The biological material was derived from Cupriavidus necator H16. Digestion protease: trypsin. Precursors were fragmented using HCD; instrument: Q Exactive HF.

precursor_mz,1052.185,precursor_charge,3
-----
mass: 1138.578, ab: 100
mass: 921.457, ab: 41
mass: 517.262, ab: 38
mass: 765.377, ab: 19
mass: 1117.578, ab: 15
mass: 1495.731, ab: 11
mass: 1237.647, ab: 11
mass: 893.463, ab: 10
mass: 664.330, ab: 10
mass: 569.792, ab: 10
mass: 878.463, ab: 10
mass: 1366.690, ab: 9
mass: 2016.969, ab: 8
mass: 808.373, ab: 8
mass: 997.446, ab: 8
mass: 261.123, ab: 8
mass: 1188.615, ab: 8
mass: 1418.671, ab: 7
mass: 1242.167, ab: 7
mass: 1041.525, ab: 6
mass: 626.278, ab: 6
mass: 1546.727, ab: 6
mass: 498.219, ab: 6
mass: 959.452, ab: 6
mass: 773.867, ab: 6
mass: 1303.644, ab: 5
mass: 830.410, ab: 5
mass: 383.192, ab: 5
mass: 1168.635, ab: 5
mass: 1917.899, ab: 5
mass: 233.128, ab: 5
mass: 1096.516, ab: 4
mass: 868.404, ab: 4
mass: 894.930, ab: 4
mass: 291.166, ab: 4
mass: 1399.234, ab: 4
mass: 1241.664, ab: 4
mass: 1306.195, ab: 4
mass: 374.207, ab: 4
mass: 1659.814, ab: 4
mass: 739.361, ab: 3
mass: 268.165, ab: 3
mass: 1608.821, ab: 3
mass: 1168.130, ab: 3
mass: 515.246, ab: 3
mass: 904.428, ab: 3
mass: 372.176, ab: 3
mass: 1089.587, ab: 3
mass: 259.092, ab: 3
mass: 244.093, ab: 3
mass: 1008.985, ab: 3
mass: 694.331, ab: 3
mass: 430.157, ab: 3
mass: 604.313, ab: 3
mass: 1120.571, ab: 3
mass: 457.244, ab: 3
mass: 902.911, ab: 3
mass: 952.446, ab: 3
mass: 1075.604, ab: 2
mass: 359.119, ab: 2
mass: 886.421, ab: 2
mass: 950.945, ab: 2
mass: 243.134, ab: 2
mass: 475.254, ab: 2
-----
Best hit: FRDQFNLPVADDQLEEVPYITFPEGSK
Assignment confidence: 0.50
Runners-up: FRDQFNIPVADDQLEEVPYITFPEGSK (confidence 0.50)
The sequence fits with Ile and with Leu.
Measured neutral mass: 3153.533 Da
Ions assigned (best match): 233.128 internal PY-CO; 243.134 internal LE; 244.093 internal DQ; 259.092 internal EE; 261.123 internal PY; 268.165 internal PVA; 291.166 y3; 359.119 internal DDQ; 372.176 internal LEE; 374.207 internal PYI; 383.192 y7++; 430.157 internal ADDQ; 475.254 internal PYIT; 498.219 internal PVADD; 517.262 y5; 569.792 y10++; 626.278 internal PVADDQ; 664.330 y6; 694.331 b5; 739.361 y13-H2O++; 765.377 y7; 773.867 b13++; 808.373 b6; 830.410 b14++; 878.463 y8; 886.421 b15-NH3++; 893.463 a7; 894.930 b15++; 904.428 b7-NH3; 921.457 b7; 950.945 b16-NH3++; 959.452 b16++; 1008.985 b17++; 1041.525 y9; 1089.587 a9; 1117.578 b9; 1120.571 y10-H2O; 1138.578 y10; 1188.615 b10; 1237.647 y11; 1303.644 b11; 1366.690 y12; 1418.671 b12; 1495.731 y13; 1546.727 b13; 1608.821 y14; 1659.814 b14; 1917.899 b16; 2016.969 b17